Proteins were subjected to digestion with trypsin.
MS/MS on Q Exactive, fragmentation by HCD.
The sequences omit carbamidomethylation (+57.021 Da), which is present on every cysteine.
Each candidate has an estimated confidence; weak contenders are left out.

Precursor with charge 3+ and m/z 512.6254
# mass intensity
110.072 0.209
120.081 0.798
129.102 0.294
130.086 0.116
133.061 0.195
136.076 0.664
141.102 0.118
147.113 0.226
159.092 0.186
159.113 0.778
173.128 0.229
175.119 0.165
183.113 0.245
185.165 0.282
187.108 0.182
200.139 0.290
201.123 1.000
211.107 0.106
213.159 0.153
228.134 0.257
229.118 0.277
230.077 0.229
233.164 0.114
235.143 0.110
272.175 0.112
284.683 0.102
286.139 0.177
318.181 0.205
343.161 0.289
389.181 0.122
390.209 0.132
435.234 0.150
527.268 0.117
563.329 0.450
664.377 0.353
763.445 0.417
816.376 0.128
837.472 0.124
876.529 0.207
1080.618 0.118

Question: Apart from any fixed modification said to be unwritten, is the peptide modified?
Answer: Nope.

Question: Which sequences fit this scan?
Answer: INDLGFIVTPYRK
Confidence: high, 99%

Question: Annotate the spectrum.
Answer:
y1	147.11
y4	563.33
y5	664.38
y6	763.45
y7	876.53
y9	1080.62
b2	228.13
b3	343.16
y1-18	129.10
y1-17	130.09
b2-17	211.11
a2	200.14
internal VT-28	173.13
internal VT-18	183.11
internal IV-28	185.17
internal VT	201.12
internal IV	213.16
internal DL	229.12
internal ND	230.08
internal DLG	286.14
internal LGF	318.18
immonium F	120.08
immonium Y	136.08

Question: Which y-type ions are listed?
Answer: y1, y4, y5, y6, y7 and y9.